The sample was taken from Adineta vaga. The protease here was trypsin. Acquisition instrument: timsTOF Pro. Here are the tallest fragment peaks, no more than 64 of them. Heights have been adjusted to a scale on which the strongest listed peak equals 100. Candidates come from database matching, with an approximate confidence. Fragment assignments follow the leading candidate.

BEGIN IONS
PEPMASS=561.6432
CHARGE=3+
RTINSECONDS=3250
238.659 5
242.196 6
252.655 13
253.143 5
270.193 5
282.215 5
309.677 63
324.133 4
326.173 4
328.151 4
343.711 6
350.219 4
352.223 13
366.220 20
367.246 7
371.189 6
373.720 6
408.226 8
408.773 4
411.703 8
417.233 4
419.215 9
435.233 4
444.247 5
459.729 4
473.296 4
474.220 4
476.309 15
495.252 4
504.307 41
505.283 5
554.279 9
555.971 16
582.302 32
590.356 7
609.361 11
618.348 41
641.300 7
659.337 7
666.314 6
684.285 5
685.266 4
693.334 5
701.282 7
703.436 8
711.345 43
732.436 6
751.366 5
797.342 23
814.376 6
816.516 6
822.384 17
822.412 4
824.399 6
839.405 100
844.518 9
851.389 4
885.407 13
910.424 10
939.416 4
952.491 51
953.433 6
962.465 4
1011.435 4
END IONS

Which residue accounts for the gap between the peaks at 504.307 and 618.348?
The separation is 114.041, consistent with asparagine (N) at residue mass 114.043.

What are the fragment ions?
m/z 435.23: y3 +YPR
m/z 582.30: y4 +F
m/z 711.35: y5 +E
m/z 839.41: y6 +Q
m/z 952.49: y7 +L
m/z 270.19: b2 +RI
m/z 367.25: b3 +P
m/z 504.31: b4 +H
m/z 252.66: b4++
m/z 618.35: b5 +N
m/z 309.68: b5++
m/z 366.22: b6++ +I
m/z 844.52: b7 +L
m/z 693.33: y5-H2O
m/z 822.38: y6-NH3
m/z 350.22: b3-NH3
m/z 242.20: a2
m/z 476.31: a4
m/z 590.36: a5
m/z 816.52: a7
m/z 555.97: parent-NH3+++

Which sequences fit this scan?
#1 RIPHNILQEFYPR (confident)

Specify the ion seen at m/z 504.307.
m/z 504.307 is due to b4, that is, the first 4 residues (RIPH), charge 1+.